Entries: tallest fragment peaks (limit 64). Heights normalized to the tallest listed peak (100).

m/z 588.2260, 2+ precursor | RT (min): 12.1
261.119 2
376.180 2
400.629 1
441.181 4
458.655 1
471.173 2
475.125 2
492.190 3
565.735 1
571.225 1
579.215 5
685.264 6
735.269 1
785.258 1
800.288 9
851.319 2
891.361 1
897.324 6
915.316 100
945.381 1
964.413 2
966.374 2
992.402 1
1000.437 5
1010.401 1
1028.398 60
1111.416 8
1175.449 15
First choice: M[Oxidation]HGVDEDDLE
Reliability: firm
Modifications: oxidation on M1
Chemical formula: C46H70N12O22S
Theoretical neutral mass: 1174.4448 Da
Precursor error: -6.3 ppm
Share of listed intensity explained: 79%
Bond coverage: 6 of 9
Protein match: DUF1308 domain-containing protein (CELE_F33G12.3, Q19987)
Annotated peaks:
261.119 2 ?
376.180 2 ?
400.629 1 ?
441.181 4 ?
458.655 1 ?
471.173 2 ?
475.125 2 ?
492.190 3 ?
565.735 1 ?
571.225 1 ?
579.215 5 ?
685.264 6 b6
735.269 1 y6
785.258 1 ?
800.288 9 b7
851.319 2 b8-CH4SO
891.361 1 y8
897.324 6 ?
915.316 100 b8
945.381 1 ?
964.413 2 ?
966.374 2 ?
992.402 1 ?
1000.437 5 ?
1010.401 1 b9-H2O
1028.398 60 b9
1111.416 8 ?
1175.449 15 prec

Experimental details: This one is from Caenorhabditis elegans. Digest: Glu-C.